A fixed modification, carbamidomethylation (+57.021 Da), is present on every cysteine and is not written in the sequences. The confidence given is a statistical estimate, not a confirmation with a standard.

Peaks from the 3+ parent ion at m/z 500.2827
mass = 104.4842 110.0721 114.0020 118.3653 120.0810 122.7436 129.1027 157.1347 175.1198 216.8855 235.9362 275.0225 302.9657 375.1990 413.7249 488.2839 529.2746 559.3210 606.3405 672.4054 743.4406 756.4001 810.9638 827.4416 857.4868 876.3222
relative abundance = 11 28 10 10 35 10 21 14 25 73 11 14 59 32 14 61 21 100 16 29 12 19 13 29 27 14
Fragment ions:
175.1198 → y1
375.1990 → y3
488.2839 → y4
559.3210 → y5
672.4054 → y6
743.4406 → y7
857.4868 → y9
529.2746 → b6
756.4001 → b9
827.4416 → b10
Best hit: NKGSAALGGALALAER - 98%
Error: -0.0 ppm
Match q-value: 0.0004
Precursor neutral mass: 1497.826 Da
Residues whose order the peaks leave open: N1-A6, A14-E15

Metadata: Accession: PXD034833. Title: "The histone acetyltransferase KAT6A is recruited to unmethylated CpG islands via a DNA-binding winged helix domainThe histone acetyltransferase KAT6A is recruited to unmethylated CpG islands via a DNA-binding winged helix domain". Sampled organism(s): Homo sapiens. Conditions of this sample: strain: HEK293; material: cells; extract: FLAG immunoprecipitation. Protein cleavage by trypsin. MS instrument: Q Exactive HF | fragmentation: HCD.